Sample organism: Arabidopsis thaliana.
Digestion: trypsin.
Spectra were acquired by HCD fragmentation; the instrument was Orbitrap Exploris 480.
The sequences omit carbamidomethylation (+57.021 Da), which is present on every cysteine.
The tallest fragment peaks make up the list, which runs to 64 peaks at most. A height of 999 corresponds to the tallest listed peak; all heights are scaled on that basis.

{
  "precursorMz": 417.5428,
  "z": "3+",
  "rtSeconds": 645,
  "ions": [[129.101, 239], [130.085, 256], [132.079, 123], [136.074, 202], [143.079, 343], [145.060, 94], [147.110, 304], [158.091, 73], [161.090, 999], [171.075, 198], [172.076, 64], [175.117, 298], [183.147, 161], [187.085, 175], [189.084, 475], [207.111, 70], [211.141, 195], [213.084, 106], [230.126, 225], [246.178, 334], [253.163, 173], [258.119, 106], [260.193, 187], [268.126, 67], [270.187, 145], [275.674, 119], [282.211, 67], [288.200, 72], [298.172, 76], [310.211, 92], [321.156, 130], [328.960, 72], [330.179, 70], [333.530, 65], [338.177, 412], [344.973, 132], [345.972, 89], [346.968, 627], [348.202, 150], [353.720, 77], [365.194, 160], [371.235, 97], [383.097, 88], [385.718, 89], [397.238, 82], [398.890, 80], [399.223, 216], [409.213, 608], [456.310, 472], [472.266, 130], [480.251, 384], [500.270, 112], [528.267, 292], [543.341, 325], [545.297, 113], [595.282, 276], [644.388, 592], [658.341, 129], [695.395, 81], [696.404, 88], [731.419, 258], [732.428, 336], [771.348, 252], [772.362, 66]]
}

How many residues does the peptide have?
Residue count: 10.

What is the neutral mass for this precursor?
Subtract 1.00728 from the m/z and multiply the result by 3: 1249.607 Da.

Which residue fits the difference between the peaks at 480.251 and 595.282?
The peaks are 115.031 apart, matching aspartate (D) with residue mass 115.027.

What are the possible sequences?
LREEQDAAYR [0.99]

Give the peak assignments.
m/z 409.213: y3
m/z 338.177: y2
m/z 480.251: y4
m/z 175.117: y1
m/z 528.267: b4
m/z 595.282: y5
m/z 771.348: b6
m/z 399.223: b3
m/z 136.074: imm(Y)
m/z 253.163: b2-NH3
m/z 270.187: b2
m/z 321.156: y2-NH3
m/z 371.235: a3
m/z 158.091: y1-NH3